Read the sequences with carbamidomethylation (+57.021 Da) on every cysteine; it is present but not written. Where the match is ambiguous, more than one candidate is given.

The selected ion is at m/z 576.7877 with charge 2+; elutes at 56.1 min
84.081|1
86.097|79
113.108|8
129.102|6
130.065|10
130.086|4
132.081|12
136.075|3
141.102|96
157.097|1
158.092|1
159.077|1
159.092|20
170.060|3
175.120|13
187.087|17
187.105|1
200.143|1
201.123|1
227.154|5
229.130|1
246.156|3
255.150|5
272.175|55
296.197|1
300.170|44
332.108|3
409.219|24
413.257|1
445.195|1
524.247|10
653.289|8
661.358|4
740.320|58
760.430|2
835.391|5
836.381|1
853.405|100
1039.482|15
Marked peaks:
86.097 → imm L/I
136.075 → imm Y
158.092 → y1-NH3
159.092 → imm W
175.120 → y1
201.123 → internal LS
229.130 → y2-NH3
246.156 → y2
272.175 → a2
300.170 → b2
332.108 → internal SED
409.219 → y3
413.257 → b3
445.195 → internal LSED
524.247 → y4
653.289 → y5
740.320 → y6
835.391 → y7-H2O
836.381 → y7-NH3
853.405 → y7
1039.482 → y8
First choice: IWLSEDYAR
Match confidence: almost certain
Lower-ranked matches: none
Mods: none
Molecular formula: C53H77N13O16
Monoisotopic mass: 1151.5611 Da
Explained intensity: 72%
Backbone bonds with an ion: 8 of 8
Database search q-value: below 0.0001
Precursor neutral mass: 1151.561 Da
Order not shown by the fragments: none

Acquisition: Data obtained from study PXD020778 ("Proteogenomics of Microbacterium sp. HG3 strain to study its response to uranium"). Material from Microbacterium sp. was analysed. Experimental condition: strain: HG3. Digested with trypsin. Acquired on Q Exactive HF.